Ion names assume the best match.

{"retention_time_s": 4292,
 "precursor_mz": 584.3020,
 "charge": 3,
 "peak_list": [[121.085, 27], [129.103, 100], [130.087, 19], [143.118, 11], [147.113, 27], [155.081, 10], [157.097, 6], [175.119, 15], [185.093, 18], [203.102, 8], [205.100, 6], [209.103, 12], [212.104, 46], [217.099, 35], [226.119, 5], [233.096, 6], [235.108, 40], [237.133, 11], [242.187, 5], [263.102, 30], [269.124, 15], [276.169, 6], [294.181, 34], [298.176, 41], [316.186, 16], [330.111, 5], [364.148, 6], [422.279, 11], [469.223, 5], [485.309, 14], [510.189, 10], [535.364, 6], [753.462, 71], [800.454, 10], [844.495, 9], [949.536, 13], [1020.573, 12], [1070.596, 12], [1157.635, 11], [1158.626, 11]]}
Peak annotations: 147.11 is y1 | 294.18 is y2 | 422.28 is y3 | 535.36 is y4 | 949.54 is y8 | 1020.57 is y9 | 1157.64 is y10 | 263.10 is b2 | 364.15 is b3 | 129.10 is y1-H2O | 130.09 is y1-NH3 | 276.17 is y2-H2O | 235.11 is a2 | 469.22 is internal-TMVH
First choice: FDTMVHAADDILKFK, probability 0.99
Modified residues: none
Precursor error: +4.7 ppm
Bond coverage: 9 of 14
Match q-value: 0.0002
Order taken from the database: F1-D2, M4-V5, A8-I11

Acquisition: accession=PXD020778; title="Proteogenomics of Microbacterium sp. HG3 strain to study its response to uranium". Species sampled: Microbacterium sp. The sample: strain: HG3. The proteins were cleaved with trypsin. Acquired on Q Exactive HF.